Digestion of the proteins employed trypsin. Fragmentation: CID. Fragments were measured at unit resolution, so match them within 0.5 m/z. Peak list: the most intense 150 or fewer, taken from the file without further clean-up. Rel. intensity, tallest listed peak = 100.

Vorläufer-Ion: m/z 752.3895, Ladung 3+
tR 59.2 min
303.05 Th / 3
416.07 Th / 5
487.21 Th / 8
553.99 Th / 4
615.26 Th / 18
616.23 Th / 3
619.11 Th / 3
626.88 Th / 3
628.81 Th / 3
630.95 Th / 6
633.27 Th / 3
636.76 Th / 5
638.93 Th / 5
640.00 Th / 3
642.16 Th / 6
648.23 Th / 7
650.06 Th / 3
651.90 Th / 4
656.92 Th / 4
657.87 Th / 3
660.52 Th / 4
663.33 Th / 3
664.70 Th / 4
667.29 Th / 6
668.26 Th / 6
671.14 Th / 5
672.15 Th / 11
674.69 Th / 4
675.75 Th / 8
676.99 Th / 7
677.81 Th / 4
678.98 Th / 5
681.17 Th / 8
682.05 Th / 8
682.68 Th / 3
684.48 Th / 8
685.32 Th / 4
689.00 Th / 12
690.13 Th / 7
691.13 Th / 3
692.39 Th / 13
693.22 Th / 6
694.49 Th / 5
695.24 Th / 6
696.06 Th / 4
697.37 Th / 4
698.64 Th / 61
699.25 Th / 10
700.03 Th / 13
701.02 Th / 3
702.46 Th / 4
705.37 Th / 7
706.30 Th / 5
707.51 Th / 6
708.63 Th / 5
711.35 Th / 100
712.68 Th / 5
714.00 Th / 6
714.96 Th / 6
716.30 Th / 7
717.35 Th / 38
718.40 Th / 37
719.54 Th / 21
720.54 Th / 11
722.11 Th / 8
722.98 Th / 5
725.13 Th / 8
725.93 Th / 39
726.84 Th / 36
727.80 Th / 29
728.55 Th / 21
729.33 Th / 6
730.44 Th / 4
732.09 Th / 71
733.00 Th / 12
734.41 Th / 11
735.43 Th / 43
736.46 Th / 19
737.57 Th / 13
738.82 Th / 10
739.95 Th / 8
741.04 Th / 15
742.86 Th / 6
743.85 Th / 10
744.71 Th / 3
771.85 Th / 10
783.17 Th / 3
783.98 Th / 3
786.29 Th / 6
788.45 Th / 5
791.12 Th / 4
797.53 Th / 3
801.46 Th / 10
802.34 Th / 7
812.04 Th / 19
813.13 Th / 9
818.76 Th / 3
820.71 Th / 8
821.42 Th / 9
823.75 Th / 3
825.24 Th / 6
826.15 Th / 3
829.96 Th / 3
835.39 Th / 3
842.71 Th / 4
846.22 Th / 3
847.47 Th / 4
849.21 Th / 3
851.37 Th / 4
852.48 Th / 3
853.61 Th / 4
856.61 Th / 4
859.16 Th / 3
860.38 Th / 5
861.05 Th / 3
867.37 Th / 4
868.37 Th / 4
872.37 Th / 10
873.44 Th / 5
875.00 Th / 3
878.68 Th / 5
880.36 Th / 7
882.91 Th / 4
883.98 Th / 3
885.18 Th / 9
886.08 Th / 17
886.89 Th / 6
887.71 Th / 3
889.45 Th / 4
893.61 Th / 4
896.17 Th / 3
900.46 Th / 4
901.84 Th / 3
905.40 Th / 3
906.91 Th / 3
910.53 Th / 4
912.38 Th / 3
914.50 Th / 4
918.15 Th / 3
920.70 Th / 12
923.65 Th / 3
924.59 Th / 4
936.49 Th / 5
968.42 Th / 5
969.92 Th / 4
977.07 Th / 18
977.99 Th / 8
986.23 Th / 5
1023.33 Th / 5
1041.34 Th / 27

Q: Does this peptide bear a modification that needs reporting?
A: Yes, the peptide bears carbamidomethylation on C1.

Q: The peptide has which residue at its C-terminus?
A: Arginine [R].

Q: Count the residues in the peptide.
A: Number of residues: 21.

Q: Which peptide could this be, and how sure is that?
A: C[+57.0215]RALNAADPGSDLLSVQALQR [high, 98%]

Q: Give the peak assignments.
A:
m/z 487.21: y4
m/z 692.39: y13(2+)
m/z 699.25: y20(3+)
m/z 741.04: y14-H2O(2+)
m/z 771.85: b15(2+)
m/z 801.46: y7
m/z 812.04: b16-H2O(2+) or y16-H2O(2+)
m/z 820.71: b16(2+) or y16(2+)
m/z 872.37: b8
m/z 873.44: b8 M+1
m/z 885.18: b17(2+)
m/z 914.50: y8
m/z 920.70: b18(2+)
m/z 977.07: b19(2+)
m/z 1041.34: b20(2+)

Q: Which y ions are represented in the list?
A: y4, y7, y8, y13 and y20.

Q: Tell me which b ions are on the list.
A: b8, b15, b17, b18, b19 and b20.